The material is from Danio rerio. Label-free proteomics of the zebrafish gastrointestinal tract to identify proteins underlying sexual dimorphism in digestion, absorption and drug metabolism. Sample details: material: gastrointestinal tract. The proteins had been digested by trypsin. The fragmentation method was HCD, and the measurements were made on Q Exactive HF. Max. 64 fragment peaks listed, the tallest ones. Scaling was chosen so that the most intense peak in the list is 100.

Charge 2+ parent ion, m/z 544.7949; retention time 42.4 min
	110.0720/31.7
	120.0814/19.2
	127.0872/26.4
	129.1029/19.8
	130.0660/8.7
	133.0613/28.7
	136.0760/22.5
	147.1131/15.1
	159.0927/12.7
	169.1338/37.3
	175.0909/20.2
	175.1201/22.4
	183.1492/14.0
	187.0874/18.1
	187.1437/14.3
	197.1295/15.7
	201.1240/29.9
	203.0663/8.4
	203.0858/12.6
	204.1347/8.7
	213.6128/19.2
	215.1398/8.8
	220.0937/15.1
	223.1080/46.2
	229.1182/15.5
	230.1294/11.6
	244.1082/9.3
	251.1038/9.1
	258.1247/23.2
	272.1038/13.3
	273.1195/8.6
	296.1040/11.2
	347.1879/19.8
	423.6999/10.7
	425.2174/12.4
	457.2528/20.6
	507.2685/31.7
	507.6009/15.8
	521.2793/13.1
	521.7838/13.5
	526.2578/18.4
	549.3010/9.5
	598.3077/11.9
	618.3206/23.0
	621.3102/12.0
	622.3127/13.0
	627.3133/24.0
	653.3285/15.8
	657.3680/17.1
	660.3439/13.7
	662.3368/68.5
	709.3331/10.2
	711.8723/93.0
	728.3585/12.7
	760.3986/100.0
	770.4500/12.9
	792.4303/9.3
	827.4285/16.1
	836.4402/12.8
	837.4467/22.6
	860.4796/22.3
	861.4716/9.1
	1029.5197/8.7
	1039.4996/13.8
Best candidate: VETVEDLVGK (confidence 90%)
Mods: none; Precursor mass error: -0.8 ppm; Intensity explained: 9%; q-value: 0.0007; Organism: Danio rerio; Precursor neutral mass: 1087.575 Da
What each peak is:
  147.11 y1
  204.13 y2
  860.48 y8
  229.12 b2
  129.10 y1-H2O
  201.12 a2